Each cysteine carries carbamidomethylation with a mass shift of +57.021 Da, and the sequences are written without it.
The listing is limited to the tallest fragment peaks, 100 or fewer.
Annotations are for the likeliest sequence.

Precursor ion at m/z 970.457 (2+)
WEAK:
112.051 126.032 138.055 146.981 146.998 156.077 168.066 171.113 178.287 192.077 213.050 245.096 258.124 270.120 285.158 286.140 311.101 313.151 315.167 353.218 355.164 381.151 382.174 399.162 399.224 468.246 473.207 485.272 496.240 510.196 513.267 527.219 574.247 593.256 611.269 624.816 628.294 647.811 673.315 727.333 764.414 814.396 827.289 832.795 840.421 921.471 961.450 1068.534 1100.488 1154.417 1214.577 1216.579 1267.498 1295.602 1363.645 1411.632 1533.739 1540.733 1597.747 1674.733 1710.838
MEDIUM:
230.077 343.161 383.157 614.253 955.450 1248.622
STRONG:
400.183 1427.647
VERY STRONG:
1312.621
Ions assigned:
| m/z | ion |
|---|---|
| 156.077 | y_1 +H |
| 270.120 | y_2 +N |
| 399.162 | y_3 +E |
| 527.219 | y_4 +Q |
| 614.253 | y_5 +S |
| 727.333 | y_6 +L |
| 840.421 | y_7 +L |
| 955.450 | y_8 +D |
| 1068.534 | y_9 +L |
| 1312.621 | y_11 +P(+15.99)M |
| 1427.647 | y_12 +D |
| 1540.733 | y_13 +I |
| 1597.747 | y_14 +G |
| 1710.838 | y_15 +L |
| 230.077 | b_2 +DN |
| 343.161 | b_3 +L |
| 400.183 | b_4 +G |
| 513.267 | b_5 +I |
| 628.294 | b_6 +D |
| 1100.488 | b_10 |
| 381.151 | y_3-H2O |
| 510.196 | y_4-NH3 |
| 1295.602 | y_11-NH3 |
| 647.811 | y_11-H2O++ |
| 213.050 | b_2-NH3 |
| 382.174 | b_4-H2O |
| 383.157 | b_4-NH3 |
| 496.240 | b_5-NH3 |
| 611.269 | b_6-NH3 |
| 315.167 | a_3 |
| 485.272 | a_5 |
| 961.450 | precursor-H2O++ |
| 171.113 | int(LG) |
| 245.096 | int(P(+15.99)M) |
| 285.158 | int(NLG) |
| 286.140 | int(GID) |
| 399.224 | int(LGID) |
| 473.207 | int(IDP(+15.99)M) |
Top hit: DNLGIDP(+15.99)MLDLLSQENH [toss-up, 50%]; alternatively DNLGIDPM(+15.99)LDLLSQENH [toss-up, 45%]

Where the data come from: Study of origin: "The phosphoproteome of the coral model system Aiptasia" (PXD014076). The material is from Exaiptasia diaphana. Sample conditions: material: whole anemones; extract: TiO2 phosphopeptide enrichment after high pH fractionation. Cleaved with trypsin. Fragments with a clear isotope pattern were recalculated as singly charged ions.